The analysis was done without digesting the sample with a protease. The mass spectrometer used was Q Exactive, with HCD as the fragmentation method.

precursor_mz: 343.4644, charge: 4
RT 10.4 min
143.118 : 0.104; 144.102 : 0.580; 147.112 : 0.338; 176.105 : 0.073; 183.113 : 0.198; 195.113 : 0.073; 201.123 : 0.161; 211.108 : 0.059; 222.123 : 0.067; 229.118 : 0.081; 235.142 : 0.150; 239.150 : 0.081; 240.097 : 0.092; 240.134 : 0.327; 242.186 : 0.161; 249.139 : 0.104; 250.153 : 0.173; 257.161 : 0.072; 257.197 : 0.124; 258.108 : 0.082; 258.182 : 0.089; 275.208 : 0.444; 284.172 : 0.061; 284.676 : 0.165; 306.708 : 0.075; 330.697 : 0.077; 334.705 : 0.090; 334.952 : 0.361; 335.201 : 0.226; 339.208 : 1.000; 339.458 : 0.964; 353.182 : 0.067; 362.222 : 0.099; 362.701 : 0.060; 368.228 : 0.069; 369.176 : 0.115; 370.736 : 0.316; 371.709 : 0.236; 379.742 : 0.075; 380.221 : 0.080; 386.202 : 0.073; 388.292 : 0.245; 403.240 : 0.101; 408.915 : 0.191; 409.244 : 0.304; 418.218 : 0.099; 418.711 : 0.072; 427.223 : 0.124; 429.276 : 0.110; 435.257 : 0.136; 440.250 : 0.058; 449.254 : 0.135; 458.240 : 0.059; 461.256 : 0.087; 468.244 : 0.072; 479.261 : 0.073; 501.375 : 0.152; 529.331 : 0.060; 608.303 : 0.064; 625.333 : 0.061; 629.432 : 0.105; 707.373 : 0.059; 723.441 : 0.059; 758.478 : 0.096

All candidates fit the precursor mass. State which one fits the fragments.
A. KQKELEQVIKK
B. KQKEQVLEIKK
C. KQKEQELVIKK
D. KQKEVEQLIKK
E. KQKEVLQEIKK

Pick D, KQKEVEQLIKK.

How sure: high
Peaks accounted for:
* 339.208 = parent-NH3^4
* 339.458 = parent-NH3^4 iso1
* 275.208 = y2
* 147.112 = y1
* 240.134 = b2-NH3
* 370.736 = y6-H2O^2
* 388.292 = y3
* 371.709 = b6^2
* 408.915 = b10^3
* 201.123 = internal-EV-CO
* 242.186 = internal-IK
* 501.375 = y4
* 427.223 = b7-NH3^2
* 257.197 = y2-H2O
* 429.276 = y7^2
* 629.432 = y5
* 249.139 = b4-NH3^2
* 758.478 = y6
* 240.097 = internal-EQ-H2O
* 258.182 = y2-NH3
* 258.108 = internal-EQ
* 229.118 = internal-EV
* 239.150 = b2-H2O
* 379.742 = y6^2
* 306.708 = y5-NH3^2
* 386.202 = internal-QKE
* 257.161 = b2
* 368.228 = b3-NH3
* 362.701 = b6-H2O^2
* 211.108 = internal-EV-H2O